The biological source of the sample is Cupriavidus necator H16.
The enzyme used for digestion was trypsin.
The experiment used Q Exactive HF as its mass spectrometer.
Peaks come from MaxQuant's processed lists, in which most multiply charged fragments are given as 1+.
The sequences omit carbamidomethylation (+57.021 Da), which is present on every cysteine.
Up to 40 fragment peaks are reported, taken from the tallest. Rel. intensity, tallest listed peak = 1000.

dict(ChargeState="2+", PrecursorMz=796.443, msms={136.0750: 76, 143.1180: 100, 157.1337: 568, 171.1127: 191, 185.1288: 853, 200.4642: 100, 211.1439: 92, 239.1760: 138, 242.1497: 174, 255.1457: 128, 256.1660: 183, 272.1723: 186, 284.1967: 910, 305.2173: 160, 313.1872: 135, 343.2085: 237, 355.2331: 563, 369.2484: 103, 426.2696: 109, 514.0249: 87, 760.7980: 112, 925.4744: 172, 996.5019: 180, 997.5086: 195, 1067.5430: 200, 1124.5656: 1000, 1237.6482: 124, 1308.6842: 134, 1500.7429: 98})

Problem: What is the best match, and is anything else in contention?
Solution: {"ALVALGAAEPLNEAPR": "very high, 99%"}

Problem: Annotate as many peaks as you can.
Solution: 143.1180 [int. VA-CO], 157.1337 [a2], 171.1127 [int. VA], 185.1288 [b2], 211.1439 [int. PL], 242.1497 [int. ALG], 255.1457 [y2-NH3], 272.1723 [y2], 284.1967 [b3], 313.1872 [int. ALGA], 343.2085 [y3], 355.2331 [b4], 925.4744 [y8], 996.5019 [y9], 997.5086 [y9 isotope], 1067.5430 [y10], 1124.5656 [y11], 1237.6482 [y12], 1308.6842 [y13]

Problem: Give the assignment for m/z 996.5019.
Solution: The ion at m/z 996.5019 is y9, corresponding to the last 9 residues (AEPLNEAPR), charge 1+.